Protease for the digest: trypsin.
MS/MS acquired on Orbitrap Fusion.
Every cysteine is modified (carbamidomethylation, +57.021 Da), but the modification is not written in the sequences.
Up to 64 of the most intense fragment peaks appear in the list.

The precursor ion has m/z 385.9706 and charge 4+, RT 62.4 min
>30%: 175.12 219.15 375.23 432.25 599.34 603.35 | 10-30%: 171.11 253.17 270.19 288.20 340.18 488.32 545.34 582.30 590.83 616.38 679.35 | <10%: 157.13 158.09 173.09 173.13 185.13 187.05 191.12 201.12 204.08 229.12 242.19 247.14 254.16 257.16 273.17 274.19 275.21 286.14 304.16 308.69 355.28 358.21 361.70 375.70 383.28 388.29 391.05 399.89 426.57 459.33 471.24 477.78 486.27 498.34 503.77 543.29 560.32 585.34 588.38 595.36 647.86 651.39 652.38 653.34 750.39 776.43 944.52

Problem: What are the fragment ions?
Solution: [(175.12, "y1 +R"), (304.16, "y2 +E"), (545.34, "y4 +LK"), (273.17, "y4(2+)"), (616.38, "y5 +A"), (308.69, "y5(2+)"), (944.52, "y8 +VND"), (599.34, "y10(2+) +PR"), (399.89, "y10(3+)"), (647.86, "y11(2+) +P"), (247.14, "b2 +FV"), (158.09, "y1-NH3"), (590.83, "y10-NH3(2+)"), (219.15, "a2"), (157.13, "internal-AL-CO"), (185.13, "internal-AL"), (242.19, "internal-LK"), (254.16, "internal-PR"), (582.30, "internal-PRVND"), (679.35, "internal-PPRVND")]

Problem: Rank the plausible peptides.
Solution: FVPPRVNDALKER
Match confidence: near certain

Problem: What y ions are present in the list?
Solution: y1, y2, y4, y5, y8, y10 and y11.

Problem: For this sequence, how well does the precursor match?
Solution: Computed m/z 385.9703, giving +0.7 ppm error.